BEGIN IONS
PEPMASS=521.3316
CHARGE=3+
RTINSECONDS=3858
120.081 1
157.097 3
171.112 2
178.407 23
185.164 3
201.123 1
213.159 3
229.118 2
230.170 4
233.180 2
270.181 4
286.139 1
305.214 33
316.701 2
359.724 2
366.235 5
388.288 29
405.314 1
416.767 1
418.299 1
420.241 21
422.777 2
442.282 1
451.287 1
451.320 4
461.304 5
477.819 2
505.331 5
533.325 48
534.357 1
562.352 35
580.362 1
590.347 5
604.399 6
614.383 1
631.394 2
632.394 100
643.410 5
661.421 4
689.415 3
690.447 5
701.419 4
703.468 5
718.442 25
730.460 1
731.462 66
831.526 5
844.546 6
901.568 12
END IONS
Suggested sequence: (+304.21)-DIVVLGVE(-18.01)K(+304.21)
How sure: very likely
Precursor mass error: -0.4 ppm
Explained intensity: 80%
Bonds covered: 8 of 8
Organism: Homo sapiens
Residues whose order the peaks leave open: none
Identified fragments: 157.097 (GV internal), 171.112 (LG internal), 185.164 (IV-CO internal), 213.159 (IV internal), 270.181 (VLG internal), 305.214 (cleaved tag), 359.724 (y4²⁺), 420.241 (b1), 451.320 (y1), 505.331 (a2), 533.325 (b2), 562.352 (y2), 604.399 (a3), 614.383 (b3-H2O), 632.394 (b3), 643.410 (y3-H2O), 661.421 (y3), 701.419 (y4-NH3), 703.468 (a4), 718.442 (y4), 731.462 (b4), 831.526 (y5), 844.546 (b5), 901.568 (b6)

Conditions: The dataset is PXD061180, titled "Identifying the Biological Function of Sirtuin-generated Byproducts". This sample is of Homo sapiens origin. Experimental condition: strain: HCT116; material: cell lysate; extract: soluble fraction after 48-58 °C heat gradient; multiplexed treatments: water control, O-acetyl-ADP-ribose, ADP-ribose, nicotinamide, NAD, AMP (1 mM each). Digestion protease: trypsin. Instrument and fragmentation method: Orbitrap Fusion Lumos, HCD.